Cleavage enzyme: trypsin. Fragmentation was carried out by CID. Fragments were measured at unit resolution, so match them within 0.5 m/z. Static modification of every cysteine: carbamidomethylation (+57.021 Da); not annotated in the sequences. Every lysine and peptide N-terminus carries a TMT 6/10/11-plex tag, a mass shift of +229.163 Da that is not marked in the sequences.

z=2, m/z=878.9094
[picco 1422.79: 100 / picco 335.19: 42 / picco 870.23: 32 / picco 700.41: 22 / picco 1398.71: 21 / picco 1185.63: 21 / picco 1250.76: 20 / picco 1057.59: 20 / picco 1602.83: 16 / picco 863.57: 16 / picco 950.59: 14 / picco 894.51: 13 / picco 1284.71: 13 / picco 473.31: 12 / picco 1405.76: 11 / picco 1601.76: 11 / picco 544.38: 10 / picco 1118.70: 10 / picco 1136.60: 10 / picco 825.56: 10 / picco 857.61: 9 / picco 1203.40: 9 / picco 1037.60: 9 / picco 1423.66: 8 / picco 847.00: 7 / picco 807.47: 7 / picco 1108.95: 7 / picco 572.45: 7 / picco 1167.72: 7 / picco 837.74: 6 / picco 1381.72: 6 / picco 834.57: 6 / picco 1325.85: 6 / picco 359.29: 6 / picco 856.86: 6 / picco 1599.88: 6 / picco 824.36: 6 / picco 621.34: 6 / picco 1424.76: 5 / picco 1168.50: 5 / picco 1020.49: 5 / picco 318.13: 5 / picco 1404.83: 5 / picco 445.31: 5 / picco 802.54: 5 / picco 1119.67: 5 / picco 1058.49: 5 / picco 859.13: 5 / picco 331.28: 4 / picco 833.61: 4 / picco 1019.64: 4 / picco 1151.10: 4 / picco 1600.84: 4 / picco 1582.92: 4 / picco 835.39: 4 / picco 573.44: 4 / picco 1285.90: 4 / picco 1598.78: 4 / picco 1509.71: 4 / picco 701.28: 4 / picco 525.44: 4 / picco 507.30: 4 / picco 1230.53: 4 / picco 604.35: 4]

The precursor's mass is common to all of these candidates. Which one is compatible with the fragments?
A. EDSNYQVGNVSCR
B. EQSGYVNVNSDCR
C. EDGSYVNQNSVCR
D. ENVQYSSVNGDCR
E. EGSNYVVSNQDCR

D (ENVQYSSVNGDCR). Per candidate, the matched b and y ions number 5 for A, 5 for B, 5 for C, 20 for D and 5 for E.

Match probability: 0.99
Assignments: 318.13 is y2-17 | 331.28 is a1 | 335.19 is y2 | 359.29 is b1 | 445.31 is a2 | 473.31 is b2 | 507.30 is y4 | 544.38 is a3 | 572.45 is b3 | 604.35 is y5-17 | 621.34 is y5 | 700.41 is b4 | 701.28 is b4 13C | 807.47 is y7 | 863.57 is b5 | 870.23 is prec-18^2+ | 894.51 is y8 | 950.59 is b6 | 1019.64 is b7-18 | 1020.49 is b7-17 | 1037.60 is b7 | 1057.59 is y9 | 1058.49 is y9 13C | 1118.70 is b8-18 | 1136.60 is b8 | 1167.72 is y10-18 | 1185.63 is y10 | 1250.76 is b9 | 1284.71 is y11 | 1285.90 is y11 13C | 1381.72 is y12-17 | 1398.71 is y12 | 1404.83 is b11-18 | 1405.76 is b11-17 | 1422.79 is b11 | 1423.66 is b11 13C | 1582.92 is b12